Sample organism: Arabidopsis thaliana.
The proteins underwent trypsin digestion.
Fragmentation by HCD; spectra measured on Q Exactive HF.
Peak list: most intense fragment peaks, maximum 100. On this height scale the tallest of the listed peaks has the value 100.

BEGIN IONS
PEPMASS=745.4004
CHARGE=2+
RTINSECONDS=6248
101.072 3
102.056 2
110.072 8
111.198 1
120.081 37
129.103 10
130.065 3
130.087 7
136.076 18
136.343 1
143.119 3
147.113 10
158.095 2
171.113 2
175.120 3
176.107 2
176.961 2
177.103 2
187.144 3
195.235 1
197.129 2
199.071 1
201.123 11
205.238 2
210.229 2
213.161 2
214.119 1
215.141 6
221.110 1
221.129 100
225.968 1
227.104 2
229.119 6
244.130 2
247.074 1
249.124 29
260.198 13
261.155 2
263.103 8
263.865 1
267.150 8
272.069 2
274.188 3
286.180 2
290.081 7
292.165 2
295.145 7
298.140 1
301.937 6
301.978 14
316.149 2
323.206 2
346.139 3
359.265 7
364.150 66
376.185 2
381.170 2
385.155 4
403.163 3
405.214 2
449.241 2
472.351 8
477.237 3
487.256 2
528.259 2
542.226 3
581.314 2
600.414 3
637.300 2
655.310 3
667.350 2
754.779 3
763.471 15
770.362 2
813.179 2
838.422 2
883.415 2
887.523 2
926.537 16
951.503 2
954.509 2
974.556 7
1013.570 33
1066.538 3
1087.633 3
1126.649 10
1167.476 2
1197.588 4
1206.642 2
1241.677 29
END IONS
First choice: TFDLSYYQLVLK (99%)
PTMs: none | Calculated mass: 1488.7864 Da | Backbone bonds with an ion: 10 of 11 | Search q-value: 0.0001 | Observed mass: 1488.786 Da
Assigned peaks: 147.113 [y1 +K]; 260.198 [y2 +L]; 359.265 [y3 +V]; 472.351 [y4 +L]; 600.414 [y5 +Q]; 763.471 [y6 +Y]; 926.537 [y7 +Y]; 1013.570 [y8 +S]; 1126.649 [y9 +L]; 1241.677 [y10 +D]; 249.124 [b2 +TF]; 364.150 [b3 +D]; 477.237 [b4 +L]; 129.103 [y1-H2O]; 130.087 [y1-NH3]; 346.139 [b3-H2O]; 221.129 [a2]; 449.241 [a4]; 201.123 [int. LS]; 213.161 [int. LV]; 229.119 [int. DL]; 263.103 [int. FD]; 298.140 [int. DLS-H2O]; 316.149 [int. DLS]; 376.185 [int. FDL]; 405.214 [int. YQL]; 542.226 [int. SYYQ]; 101.072 [immonium Q]; 120.081 [immonium F]; 136.076 [immonium Y]